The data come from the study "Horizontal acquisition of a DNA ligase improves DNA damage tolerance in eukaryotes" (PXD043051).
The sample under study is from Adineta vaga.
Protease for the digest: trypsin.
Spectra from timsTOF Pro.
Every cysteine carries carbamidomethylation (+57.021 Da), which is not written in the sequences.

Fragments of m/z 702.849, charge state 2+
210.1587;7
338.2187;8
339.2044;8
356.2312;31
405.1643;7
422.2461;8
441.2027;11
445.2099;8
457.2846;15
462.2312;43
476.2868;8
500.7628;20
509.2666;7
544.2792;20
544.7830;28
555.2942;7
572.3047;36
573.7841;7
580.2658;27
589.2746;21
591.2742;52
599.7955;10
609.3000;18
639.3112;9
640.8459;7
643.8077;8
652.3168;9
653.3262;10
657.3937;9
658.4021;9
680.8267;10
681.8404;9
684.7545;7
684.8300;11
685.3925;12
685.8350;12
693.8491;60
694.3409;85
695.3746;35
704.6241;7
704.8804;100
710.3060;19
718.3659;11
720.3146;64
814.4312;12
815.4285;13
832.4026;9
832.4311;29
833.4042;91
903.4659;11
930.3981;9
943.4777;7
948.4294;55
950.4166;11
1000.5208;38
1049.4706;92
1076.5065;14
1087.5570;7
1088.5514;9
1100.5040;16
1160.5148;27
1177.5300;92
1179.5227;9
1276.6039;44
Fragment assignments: b2-H2O (210.1587); b3-H2O (338.2187); b3-NH3 (339.2044); b3 (356.2312); y4-NH3 (445.2099); b4 (457.2846); y4 (462.2312); b5 (572.3047); y10-H2O++ (580.2658); y10++ (589.2746); y5 (591.2742); a6 (657.3937); b6 (685.3925); precursor-H2O++ (693.8491); precursor-NH3++ (694.3409); y6 (720.3146); b7 (814.4312); y7 (833.4042); b8 (943.4777); y8 (948.4294); y9 (1049.4706); y10-NH3 (1160.5148); y10 (1177.5300); y11 (1276.6039)
Putative IDs: {"KVQTDLEESAER": "99%"}
Chemical formula: C57H97N17O24; Cleavages seen: 8 of 11; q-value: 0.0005